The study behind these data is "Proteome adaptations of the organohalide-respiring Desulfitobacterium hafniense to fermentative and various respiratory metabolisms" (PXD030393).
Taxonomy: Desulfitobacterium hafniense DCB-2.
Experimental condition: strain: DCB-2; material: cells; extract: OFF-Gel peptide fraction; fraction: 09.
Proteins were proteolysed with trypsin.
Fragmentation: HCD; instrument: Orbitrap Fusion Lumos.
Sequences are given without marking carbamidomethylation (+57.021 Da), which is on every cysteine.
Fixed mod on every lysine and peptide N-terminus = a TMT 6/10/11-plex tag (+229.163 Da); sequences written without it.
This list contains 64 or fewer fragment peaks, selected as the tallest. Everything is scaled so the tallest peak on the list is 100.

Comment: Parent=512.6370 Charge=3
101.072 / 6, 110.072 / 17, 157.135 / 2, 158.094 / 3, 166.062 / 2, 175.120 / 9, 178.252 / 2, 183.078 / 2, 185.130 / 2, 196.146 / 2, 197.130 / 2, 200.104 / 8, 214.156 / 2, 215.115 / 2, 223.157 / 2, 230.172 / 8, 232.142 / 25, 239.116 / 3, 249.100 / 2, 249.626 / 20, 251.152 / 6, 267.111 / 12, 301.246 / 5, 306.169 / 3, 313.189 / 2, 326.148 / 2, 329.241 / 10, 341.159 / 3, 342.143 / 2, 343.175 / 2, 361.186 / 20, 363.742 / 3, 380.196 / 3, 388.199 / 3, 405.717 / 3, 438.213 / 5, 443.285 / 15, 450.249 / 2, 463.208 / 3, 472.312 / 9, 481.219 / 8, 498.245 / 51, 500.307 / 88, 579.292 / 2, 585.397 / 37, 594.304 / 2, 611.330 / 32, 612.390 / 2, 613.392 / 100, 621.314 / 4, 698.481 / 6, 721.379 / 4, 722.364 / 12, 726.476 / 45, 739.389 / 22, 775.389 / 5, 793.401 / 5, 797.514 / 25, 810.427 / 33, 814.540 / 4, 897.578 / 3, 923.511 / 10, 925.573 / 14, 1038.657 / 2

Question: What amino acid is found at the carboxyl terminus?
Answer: Arginine, symbol R.

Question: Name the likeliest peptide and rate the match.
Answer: VNGLLAQIHEGR (0.99)

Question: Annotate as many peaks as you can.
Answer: 613.392 (b4) | 500.307 (b3) | 498.245 (y4) | 726.476 (b5) | 585.397 (a4) | 810.427 (y7) | 611.330 (y5) | 232.142 (y2) | 797.514 (b6) | 739.389 (y6) | 249.626 (y4++) | 361.186 (y3) | 110.072 (H immonium) | 443.285 (b2) | 925.573 (b7) | 722.364 (y6-NH3) | 267.111 (HE internal) | 329.241 (b1) | 923.511 (y8) | 472.312 (a3) | 175.120 (y1) | 481.219 (y4-NH3) | 200.104 (AQ internal) | 230.172 (tag ion) | 101.072 (Q immonium) | 251.152 (IH internal) | 698.481 (a5) | 301.246 (a1) | 793.401 (y7-NH3) | 721.379 (y6-H2O) | 158.094 (y1-NH3) | 380.196 (IHE internal) | 897.578 (a7) | 306.169 (y5++) | 405.717 (y7++) | 239.116 (HE-CO internal) | 343.175 (y3-H2O) | 185.130 (LA internal) | 249.100 (HE-H2O internal) | 594.304 (y5-NH3) | 313.189 (LAQ internal) | 157.135 (LA-CO internal) | 1038.657 (b8) | 215.115 (y2-NH3) | 450.249 (AQIH internal) | 223.157 (IH-CO internal)

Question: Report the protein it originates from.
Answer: DNA polymerase I (polA, B8FU82), residues 584 to 595.

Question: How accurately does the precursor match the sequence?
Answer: +7.1 ppm, based on a calculated m/z of 512.6334.